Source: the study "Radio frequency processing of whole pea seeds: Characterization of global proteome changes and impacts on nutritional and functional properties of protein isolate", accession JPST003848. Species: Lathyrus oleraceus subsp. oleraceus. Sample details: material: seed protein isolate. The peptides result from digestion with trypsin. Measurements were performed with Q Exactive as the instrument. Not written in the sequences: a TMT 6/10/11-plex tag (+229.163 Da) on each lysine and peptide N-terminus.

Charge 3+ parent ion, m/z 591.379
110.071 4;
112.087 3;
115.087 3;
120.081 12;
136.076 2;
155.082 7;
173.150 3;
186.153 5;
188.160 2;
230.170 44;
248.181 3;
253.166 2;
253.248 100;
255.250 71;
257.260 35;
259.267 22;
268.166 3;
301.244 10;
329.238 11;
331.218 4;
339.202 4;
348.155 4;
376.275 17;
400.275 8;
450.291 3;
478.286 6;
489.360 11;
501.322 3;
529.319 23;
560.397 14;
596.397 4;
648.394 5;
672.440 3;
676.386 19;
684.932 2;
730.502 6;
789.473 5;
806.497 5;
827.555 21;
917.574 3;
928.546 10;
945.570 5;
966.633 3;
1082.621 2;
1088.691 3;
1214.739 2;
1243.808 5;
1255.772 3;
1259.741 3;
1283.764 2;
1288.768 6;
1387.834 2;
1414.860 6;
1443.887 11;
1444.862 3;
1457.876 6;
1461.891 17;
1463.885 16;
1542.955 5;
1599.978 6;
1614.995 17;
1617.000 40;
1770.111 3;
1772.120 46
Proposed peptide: VAEFLRPGIALK
ID confidence: high
Next best: none close
Calculated mass: 1771.1126 Da
Assigned peaks: immonium R-NH3 (112.09), immonium F (120.08), intact tag (230.17), int PGI (268.17), a1 (301.24), b1 (329.24), int PGIA (339.20), int AEF (348.16), y1 (376.28), b2 (400.28), y2 (489.36), a3 (501.32), b3 (529.32), y3 (560.40), a4 (648.39), b4 (676.39), y5 (730.50), b5 (789.47), y6 (827.56), a6 (917.57), b6-NH3 (928.55), b6 (945.57), y7-NH3 (966.63), b8-NH3 (1082.62), y9 (1243.81), a10 (1255.77), b10 (1283.76), y11 (1443.89), precursor (1772.12)